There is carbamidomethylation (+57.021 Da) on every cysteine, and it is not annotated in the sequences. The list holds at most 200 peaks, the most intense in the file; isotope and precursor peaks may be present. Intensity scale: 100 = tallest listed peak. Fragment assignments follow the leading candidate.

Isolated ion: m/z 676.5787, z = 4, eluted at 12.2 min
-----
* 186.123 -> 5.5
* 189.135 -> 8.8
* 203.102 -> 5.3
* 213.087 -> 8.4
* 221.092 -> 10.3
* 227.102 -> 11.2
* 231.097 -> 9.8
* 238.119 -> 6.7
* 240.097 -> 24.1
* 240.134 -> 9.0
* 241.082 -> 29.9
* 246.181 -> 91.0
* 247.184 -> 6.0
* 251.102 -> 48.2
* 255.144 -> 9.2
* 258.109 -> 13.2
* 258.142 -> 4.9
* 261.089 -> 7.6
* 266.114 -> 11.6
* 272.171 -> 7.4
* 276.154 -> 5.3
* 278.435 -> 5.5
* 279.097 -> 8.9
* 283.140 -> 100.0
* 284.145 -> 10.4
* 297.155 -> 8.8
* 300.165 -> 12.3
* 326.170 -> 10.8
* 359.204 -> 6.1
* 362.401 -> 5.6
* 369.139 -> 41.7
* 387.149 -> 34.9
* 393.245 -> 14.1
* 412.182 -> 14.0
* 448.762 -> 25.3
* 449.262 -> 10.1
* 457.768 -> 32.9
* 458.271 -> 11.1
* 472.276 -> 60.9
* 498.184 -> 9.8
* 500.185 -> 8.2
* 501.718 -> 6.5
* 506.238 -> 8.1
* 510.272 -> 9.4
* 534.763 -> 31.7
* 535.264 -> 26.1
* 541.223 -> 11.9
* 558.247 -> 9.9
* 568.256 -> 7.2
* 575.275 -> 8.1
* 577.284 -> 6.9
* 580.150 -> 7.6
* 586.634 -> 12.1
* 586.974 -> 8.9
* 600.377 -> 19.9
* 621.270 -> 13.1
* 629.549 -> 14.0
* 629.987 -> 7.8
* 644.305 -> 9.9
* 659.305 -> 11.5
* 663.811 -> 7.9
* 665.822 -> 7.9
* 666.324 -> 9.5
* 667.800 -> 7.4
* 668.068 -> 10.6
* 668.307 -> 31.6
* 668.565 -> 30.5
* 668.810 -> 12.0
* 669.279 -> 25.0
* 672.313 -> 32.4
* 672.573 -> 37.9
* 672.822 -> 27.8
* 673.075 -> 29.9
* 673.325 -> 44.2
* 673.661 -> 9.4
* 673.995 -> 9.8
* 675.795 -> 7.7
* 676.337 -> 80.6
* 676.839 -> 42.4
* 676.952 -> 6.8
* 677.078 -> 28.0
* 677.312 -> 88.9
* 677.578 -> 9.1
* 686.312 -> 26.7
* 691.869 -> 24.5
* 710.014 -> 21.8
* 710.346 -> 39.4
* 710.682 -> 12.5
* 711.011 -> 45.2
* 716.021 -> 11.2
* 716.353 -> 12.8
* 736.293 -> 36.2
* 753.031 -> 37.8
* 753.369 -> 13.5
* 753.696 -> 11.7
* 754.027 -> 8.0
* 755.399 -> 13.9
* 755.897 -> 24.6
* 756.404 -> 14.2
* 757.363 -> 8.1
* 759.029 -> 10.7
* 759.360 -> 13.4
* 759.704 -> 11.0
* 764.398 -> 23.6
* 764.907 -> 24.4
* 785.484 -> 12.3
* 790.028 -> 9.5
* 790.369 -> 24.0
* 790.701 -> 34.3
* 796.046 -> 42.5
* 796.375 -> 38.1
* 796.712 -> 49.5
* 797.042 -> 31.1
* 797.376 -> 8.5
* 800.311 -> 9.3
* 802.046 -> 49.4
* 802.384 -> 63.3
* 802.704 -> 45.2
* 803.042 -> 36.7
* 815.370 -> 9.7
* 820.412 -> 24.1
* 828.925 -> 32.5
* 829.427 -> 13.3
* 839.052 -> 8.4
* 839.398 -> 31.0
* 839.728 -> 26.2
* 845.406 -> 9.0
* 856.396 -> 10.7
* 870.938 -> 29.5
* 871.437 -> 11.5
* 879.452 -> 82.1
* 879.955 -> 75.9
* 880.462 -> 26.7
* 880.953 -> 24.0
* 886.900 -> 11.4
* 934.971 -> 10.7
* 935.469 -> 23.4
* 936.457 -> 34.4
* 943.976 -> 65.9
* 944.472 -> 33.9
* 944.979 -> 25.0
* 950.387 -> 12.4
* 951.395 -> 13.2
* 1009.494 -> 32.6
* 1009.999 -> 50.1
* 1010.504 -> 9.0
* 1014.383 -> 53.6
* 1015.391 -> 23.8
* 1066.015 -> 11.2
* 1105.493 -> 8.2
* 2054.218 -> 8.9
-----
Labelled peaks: [(246.181, "y2"), (472.276, "y4"), (600.377, "y5"), (785.484, "y7"), (393.245, "y7^2+"), (457.768, "y8^2+"), (764.398, "y13^2+"), (828.925, "y14^2+"), (879.452, "y15^2+"), (586.634, "y15^3+"), (943.976, "y16^2+"), (1009.494, "y17^2+"), (673.325, "y17^3+"), (716.021, "y18^3+"), (759.029, "y19^3+"), (802.046, "y20^3+"), (300.165, "b2"), (558.247, "b4"), (686.312, "b5"), (448.762, "y8-18^2+"), (691.869, "y12-17^2+"), (755.399, "y13-18^2+"), (755.897, "y13-17^2+"), (820.412, "y14-17^2+"), (870.938, "y15-17^2+"), (934.971, "y16-18^2+"), (935.469, "y16-17^2+"), (283.140, "b2-17"), (412.182, "b3-17"), (541.223, "b4-17"), (668.307, "b5-18"), (669.279, "b5-17"), (800.311, "b6-17"), (951.395, "b15-17^2+"), (272.171, "a2"), (672.313, "precursor-17^4+"), (186.123, "int(GK)"), (203.102, "int(ET-28)"), (213.087, "int(ET-18)"), (227.102, "int(PE)"), (231.097, "int(ET)"), (240.097, "int(QE-18)"), (258.109, "int(QE)"), (261.089, "int(ME)"), (326.170, "int(PEV)"), (369.139, "int(QEE-18)"), (387.149, "int(QEE)"), (247.184, "y2 13C"), (284.145, "b2-17 13C"), (449.262, "y8-18^2+ 13C"), (458.271, "y8^2+ 13C"), (586.974, "y15^3+ 13C"), (673.661, "y17^3+ 13C"), (673.995, "y17^3+ 13C2"), (716.353, "y18^3+ 13C"), (756.404, "y13-17^2+ 13C"), (759.360, "y19^3+ 13C"), (802.384, "y20^3+ 13C"), (829.427, "y14^2+ 13C"), (871.437, "y15-17^2+ 13C"), (879.955, "y15^2+ 13C"), (880.462, "y15^2+ 13C2"), (944.472, "y16^2+ 13C"), (944.979, "y16^2+ 13C2"), (1009.999, "y17^2+ 13C"), (1010.504, "y17^2+ 13C2")]
Putative IDs:
- (carb)-KQEEQMETEQQNKDEGKKPEVK | 99%
PTMs: carbamylation on the N-terminus; Theoretical neutral mass: 2702.2817 Da; Explained intensity: 50%; From protein: PC4 and SFRS1-interacting protein (PSIP1, O75475); Location: 317-338; Order not fixed by the main ion series: K1-Q2, Q10-D14, G16-K17, P19-E20, V21-K22

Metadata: Material from Homo sapiens was analysed. Conditions of this sample: strain: LoVo. The enzyme used for digestion was trypsin. These are HCD spectra.